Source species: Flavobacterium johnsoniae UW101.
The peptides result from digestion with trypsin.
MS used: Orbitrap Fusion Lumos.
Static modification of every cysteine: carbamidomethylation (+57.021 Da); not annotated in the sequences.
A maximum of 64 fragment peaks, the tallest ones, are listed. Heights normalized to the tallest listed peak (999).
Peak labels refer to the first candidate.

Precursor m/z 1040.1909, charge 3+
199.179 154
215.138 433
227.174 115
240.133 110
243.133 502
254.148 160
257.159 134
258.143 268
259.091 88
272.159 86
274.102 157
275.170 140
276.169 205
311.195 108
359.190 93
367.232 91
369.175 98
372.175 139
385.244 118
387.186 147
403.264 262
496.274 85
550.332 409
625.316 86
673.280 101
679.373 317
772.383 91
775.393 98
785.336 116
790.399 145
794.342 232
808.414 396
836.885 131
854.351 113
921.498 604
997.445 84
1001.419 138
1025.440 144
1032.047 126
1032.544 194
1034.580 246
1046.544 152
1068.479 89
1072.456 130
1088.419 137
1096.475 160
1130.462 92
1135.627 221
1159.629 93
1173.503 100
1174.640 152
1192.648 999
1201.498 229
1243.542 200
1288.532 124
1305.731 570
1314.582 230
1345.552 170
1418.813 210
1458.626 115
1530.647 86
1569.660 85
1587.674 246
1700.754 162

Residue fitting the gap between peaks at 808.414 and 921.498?
Difference 113.084, in line with leucine or isoleucine (L/I) (residue mass 113.084).

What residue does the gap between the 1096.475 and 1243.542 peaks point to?
For a gap of 147.067, the match is phenylalanine (F), with residue mass 147.068.

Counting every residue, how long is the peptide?
It contains 29 residues.

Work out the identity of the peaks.
275.170 is y2, 403.264 is y3, 550.332 is y4, 679.373 is y5, 808.414 is y6, 921.498 is y7, 1034.580 is y8, 1135.627 is y9, 1192.648 is y10, 1305.731 is y11, 1418.813 is y12, 243.133 is b2, 387.186 is b4, 1025.440 is b10, 1096.475 is b11, 1243.542 is b12, 1314.582 is b13, 1530.647 is b15, 1587.674 is b16, 794.342 is b16^2+, 1700.754 is b17, 257.159 is y2-H2O, 258.143 is y2-NH3, 790.399 is y6-H2O, 1174.640 is y10-H2O, 369.175 is b4-H2O, 1569.660 is b16-H2O, 785.336 is b16-H2O^2+, 215.138 is a2, 359.190 is a4, 997.445 is a10, 1068.479 is a11, 199.179 is int LL-CO, 227.174 is int LL, 254.148 is int LGT-H2O, 259.091 is int EE, 272.159 is int LGT, 274.102 is int ESG, 276.169 is int FK, 372.175 is int LEE, 385.244 is int LLGT

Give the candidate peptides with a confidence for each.
IESGLNCGGHAFATDGLLLGTILEEFKQK
Confidence in the match: 99%

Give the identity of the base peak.
mz=1192.648; ion=y10; description=the last 10 residues (GTILEEFKQK), charge 1+

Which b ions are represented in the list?
b2, b4, b10, b11, b12, b13, b15, b16 and b17.